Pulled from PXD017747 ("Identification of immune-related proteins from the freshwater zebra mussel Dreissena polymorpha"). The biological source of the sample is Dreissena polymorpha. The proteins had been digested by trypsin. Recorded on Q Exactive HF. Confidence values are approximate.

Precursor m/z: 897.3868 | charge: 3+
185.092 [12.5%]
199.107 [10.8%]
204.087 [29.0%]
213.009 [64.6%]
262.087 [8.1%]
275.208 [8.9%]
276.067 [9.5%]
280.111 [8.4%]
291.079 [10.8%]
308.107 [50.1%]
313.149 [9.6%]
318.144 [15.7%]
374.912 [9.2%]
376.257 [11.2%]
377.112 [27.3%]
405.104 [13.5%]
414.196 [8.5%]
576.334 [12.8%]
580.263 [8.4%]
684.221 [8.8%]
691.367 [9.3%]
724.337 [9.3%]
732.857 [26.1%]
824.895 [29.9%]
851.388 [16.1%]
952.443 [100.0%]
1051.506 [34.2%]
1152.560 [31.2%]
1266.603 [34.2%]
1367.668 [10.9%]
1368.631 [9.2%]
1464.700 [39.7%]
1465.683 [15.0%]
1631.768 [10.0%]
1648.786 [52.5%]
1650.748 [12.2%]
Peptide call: FC[+57.0215]TC[+57.0215]DEQTPSPTNTVTC[+57.0215]DAETKK (confidence 0.99)
Modified residues: carbamidomethylation on C2, carbamidomethylation on C4 and carbamidomethylation on C17; Formula: C108H172N30O44S3; Calculated mass: 2689.1306 Da; Error: +3.0 ppm; Backbone bonds with an ion: 14 of 22; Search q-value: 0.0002; Protein match: VWFD domain-containing protein (DPMN_056666, A0A9D4HTT9); Taxon: Dreissena polymorpha; Order not fixed by the main ion series: F1-C2, T3-D5, E6-T8, P9-S10, A19-E20
Labelled peaks: 275.208 -> y(2), 376.257 -> y(3), 576.334 -> y(5), 691.367 -> y(6), 851.388 -> y(7), 952.443 -> y(8), 1051.506 -> y(9), 1152.560 -> y(10), 1266.603 -> y(11), 1367.668 -> y(12), 1464.700 -> y(13), 732.857 -> y(13)++, 1648.786 -> y(15), 824.895 -> y(15)++, 308.107 -> b(2), 684.221 -> b(5), 724.337 -> y(13)-NH3++, 1631.768 -> y(15)-NH3, 280.111 -> a(2), 185.092 -> internal-PS, 199.107 -> internal-TP, 262.087 -> internal-C[+57.0215]T, 276.067 -> internal-C[+57.0215]D, 313.149 -> internal-PTN, 377.112 -> internal-TC[+57.0215]D, 414.196 -> internal-QTPS